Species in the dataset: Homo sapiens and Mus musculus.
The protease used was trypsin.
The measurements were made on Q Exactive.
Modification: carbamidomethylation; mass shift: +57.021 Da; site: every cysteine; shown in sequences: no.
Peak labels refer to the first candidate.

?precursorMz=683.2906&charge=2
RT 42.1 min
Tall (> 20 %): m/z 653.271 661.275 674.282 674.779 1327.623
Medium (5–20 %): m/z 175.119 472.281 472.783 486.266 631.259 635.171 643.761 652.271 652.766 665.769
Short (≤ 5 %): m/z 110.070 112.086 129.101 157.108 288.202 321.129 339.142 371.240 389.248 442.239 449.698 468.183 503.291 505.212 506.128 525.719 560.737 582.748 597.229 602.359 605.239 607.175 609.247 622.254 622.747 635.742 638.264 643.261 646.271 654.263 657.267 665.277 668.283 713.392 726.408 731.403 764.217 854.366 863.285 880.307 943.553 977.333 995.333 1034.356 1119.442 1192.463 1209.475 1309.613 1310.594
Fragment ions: y1 +R at 175.119, y2 +L at 288.202, y3 +T at 389.248, y4 +N at 503.291, y5 +V at 602.359, y6 +E at 731.403, y7^2+ +E(+37.95) at 449.698, y9^2+ +HE at 582.748, b3 +SNH at 339.142, b4 +E at 468.183, b5 +E(+37.95) at 635.171, b6 +E at 764.217, b7 +V at 863.285, b8 +N at 977.333, y1-H2O at 157.108, y3-H2O at 371.240, y4-NH3 at 486.266, y6-H2O at 713.392, y8-H2O^2+ at 505.212, y10-NH3^2+ at 631.259, b3-H2O at 321.129, a5 at 607.175, precursor-H2O^2+ at 674.282, precursor-NH3^2+ at 674.779, imm H at 110.070, imm R-NH3 at 112.086
Plausible peptides:
#1 SNHEEEVNTLR with a calcium ion in place of two protons (+37.947 Da) (unlocalised) (confidence 90%)
Neutral mass: 1364.567 Da